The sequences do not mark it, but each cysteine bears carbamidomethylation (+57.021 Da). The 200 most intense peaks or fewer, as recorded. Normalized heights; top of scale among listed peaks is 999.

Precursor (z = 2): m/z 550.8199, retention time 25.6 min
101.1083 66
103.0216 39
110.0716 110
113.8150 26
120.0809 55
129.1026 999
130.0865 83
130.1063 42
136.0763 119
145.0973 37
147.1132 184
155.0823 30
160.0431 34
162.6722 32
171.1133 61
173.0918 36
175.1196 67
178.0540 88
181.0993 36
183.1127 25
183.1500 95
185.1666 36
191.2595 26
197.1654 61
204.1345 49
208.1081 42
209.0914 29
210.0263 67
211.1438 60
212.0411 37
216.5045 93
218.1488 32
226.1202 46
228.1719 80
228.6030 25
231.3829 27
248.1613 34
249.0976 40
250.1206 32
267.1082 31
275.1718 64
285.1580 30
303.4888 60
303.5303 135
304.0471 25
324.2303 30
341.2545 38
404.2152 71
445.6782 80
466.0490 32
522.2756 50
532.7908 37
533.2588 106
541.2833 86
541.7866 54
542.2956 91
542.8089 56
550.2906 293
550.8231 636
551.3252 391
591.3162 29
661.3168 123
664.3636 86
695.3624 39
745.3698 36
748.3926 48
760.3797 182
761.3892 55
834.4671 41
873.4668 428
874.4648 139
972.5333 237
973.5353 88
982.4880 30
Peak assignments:
- 147.1132: y1
- 204.1345: y2
- 275.1718: y3
- 404.2152: y4
- 533.2588: y5
- 661.3168: y6
- 760.3797: y7
- 873.4668: y8
- 972.5333: y9
- 228.1719: b2
- 341.2545: b3
- 129.1026: y1-H2O
- 130.0865: y1-NH3
- 211.1438: b2-NH3
- 324.2303: b3-NH3
- 101.1083: a1
- 550.8231: precursor^2
- 130.1063: y1-H2O isotope
- 551.3252: precursor^2 isotope
- 761.3892: y7 isotope
- 874.4648: y8 isotope
- 973.5353: y9 isotope
Peptide call: KVLVQEEAGK
Probability: 99%
Other candidates: n/a
Modified residues: none
Molecular formula: C48H85N13O16
Calculated monoisotopic mass: 1099.6237 Da
Error: +1.4 ppm
Protein match: ATP-dependent protease ATPase subunit HslU (hslU, A0ABT6THL9)
Observed mass: 1099.625 Da
Residues whose order the peaks leave open: none

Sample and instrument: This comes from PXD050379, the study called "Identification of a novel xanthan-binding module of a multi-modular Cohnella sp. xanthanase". Species sampled: Cohnella sp. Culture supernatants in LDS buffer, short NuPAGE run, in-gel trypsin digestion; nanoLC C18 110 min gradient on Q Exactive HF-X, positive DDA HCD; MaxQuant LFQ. The sample: strain: 56 VKM B-36720; genome: JAZDQE000000000; material: culture supernatant (secretome); extract: in-gel tryptic digest. The digest was prepared with trypsin. Fragmentation was carried out by HCD.